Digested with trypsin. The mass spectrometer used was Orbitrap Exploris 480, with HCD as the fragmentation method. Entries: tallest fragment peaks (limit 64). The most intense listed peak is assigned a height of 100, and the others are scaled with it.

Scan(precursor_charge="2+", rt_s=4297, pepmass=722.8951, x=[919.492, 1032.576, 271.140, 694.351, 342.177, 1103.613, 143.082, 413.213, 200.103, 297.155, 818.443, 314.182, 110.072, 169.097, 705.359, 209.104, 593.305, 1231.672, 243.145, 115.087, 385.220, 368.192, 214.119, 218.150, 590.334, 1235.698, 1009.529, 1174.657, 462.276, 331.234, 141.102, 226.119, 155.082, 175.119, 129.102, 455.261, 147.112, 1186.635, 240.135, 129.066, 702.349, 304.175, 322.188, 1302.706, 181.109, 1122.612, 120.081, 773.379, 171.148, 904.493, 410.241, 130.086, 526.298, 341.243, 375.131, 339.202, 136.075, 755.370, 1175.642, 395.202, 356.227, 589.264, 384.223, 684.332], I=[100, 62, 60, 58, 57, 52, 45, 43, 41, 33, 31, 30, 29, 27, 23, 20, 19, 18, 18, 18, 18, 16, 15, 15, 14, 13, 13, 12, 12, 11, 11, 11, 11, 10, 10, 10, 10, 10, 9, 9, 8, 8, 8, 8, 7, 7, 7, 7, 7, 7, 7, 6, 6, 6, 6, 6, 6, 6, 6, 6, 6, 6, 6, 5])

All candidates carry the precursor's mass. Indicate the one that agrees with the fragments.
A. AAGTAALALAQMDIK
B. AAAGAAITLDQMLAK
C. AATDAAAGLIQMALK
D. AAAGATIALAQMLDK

The answer is B.

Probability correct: 95%
Labelled peaks:
| m/z | ion |
|---|---|
| 919.492 | y8 |
| 1032.576 | y9 |
| 271.140 | b4 |
| 342.177 | b5 |
| 1103.613 | y10 |
| 143.082 | b2 |
| 413.213 | b6 |
| 200.103 | int. AAG |
| 818.443 | y7 |
| 314.182 | a5 |
| 705.359 | y6 |
| 1231.672 | y12 |
| 243.145 | a4 |
| 115.087 | a2 |
| 385.220 | a6 |
| 214.119 | b3 |
| 218.150 | y2 |
| 590.334 | y5 |
| 1174.657 | y11 |
| 462.276 | y4 |
| 331.234 | y3 |
| 129.102 | y1-H2O |
| 147.112 | y1 |
| 129.066 | int. AG |
| 1302.706 | y13 |
| 130.086 | y1-NH3 |
| 526.298 | b7 |
| 375.131 | int. DQM |
| 395.202 | b6-H2O |